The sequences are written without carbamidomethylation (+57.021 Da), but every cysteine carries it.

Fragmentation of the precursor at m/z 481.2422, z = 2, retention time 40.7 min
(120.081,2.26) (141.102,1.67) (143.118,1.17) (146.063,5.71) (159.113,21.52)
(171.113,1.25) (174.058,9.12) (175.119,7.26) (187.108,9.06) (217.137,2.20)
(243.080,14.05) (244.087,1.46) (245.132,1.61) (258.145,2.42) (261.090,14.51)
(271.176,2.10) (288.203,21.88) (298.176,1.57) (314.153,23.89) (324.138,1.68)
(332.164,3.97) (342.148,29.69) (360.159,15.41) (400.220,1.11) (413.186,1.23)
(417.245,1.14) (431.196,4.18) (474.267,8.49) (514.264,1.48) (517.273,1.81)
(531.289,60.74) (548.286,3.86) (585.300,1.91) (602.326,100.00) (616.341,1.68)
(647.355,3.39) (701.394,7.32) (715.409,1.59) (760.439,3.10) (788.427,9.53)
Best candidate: [Acetyl]-MSVAGGEIR, firm, 99%
Modifications: acetylation on the N-terminus
Molecular formula: C39H68N12O14S
Precursor error: -0.0 ppm
Protein: dCTP pyrophosphatase 1 (DCTPP1, Q9H773)
Observed mass: 960.470 Da
Assignments:
  143.12 internal-VA-CO
  146.06 a1
  159.11 internal-SV-CO
  171.11 internal-VA
  174.06 b1
  175.12 y1
  187.11 internal-SV
  243.08 b2-H2O
  258.15 internal-SVA
  261.09 b2
  271.18 y2-NH3
  288.20 y2
  332.16 a3
  342.15 b3-H2O
  360.16 b3
  400.22 y3-NH3
  413.19 b4-H2O
  417.25 y3
  431.20 b4
  474.27 y4
  514.26 y5-NH3
  531.29 y5
  585.30 y6-NH3
  602.33 y6
  701.39 y7
  788.43 y8

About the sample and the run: The biological source of the sample is Homo sapiens. Cleaved with trypsin. Fragmentation type: HCD.